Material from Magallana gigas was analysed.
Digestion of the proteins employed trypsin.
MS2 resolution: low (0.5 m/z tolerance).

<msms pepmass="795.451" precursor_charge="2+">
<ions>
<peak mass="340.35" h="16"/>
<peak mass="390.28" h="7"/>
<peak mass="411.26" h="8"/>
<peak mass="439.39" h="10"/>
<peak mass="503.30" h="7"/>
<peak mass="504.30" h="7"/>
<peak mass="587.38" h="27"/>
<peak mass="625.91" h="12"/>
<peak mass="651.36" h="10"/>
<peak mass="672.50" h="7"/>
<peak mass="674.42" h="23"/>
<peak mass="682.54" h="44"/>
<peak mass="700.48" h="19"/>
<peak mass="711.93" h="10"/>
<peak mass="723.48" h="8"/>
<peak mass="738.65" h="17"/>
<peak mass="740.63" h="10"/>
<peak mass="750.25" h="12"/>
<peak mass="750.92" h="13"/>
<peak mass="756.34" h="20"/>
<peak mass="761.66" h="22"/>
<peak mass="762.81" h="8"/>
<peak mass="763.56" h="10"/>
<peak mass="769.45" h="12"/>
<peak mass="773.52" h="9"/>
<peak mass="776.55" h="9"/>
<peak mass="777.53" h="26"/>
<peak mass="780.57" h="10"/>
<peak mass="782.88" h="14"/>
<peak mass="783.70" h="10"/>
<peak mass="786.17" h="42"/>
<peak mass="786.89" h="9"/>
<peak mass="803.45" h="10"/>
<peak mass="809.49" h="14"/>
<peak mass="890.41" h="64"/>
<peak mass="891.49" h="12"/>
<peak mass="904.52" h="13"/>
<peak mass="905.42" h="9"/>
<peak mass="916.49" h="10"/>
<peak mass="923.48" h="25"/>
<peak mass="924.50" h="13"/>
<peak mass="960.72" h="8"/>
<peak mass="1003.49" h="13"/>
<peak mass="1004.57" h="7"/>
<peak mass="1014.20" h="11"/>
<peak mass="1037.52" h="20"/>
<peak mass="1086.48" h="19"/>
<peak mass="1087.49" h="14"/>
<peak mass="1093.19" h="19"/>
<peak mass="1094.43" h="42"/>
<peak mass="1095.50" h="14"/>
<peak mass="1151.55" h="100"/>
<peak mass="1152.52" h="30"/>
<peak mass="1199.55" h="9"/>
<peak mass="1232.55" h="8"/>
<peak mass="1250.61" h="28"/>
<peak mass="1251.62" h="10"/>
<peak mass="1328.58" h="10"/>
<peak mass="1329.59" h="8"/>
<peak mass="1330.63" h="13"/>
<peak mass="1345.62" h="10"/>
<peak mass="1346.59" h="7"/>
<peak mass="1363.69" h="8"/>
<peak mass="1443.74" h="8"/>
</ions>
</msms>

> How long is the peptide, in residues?
A total of 15 residues.

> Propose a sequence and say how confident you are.
ILLVGGFSESPMVLK
Chance of being right: 0.99
Alternatives: -

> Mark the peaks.
b3 = 340.35; a4 = 411.26; b4 = 439.39; y5 = 587.38; y12^2+ = 625.91; a7 = 672.50; y6 = 674.42; y13^2+ = 682.54; b7 = 700.48; b8-H2O = 769.45; precursor-H2O^2+ = 786.17; y7 = 803.45; y8 = 890.41; y8 M+1 = 891.49; b9 = 916.49; b10 = 1003.49; b10 M+1 = 1004.57; y9 = 1037.52; y10 = 1094.43; y10 M+1 = 1095.50; y11 = 1151.55; y11 M+1 = 1152.52; y12-H2O = 1232.55; y12 = 1250.61; y12 M+1 = 1251.62; b13 = 1330.63; y13 = 1363.69; b14 = 1443.74

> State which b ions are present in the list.
b3, b4, b7, b9, b10, b13 and b14.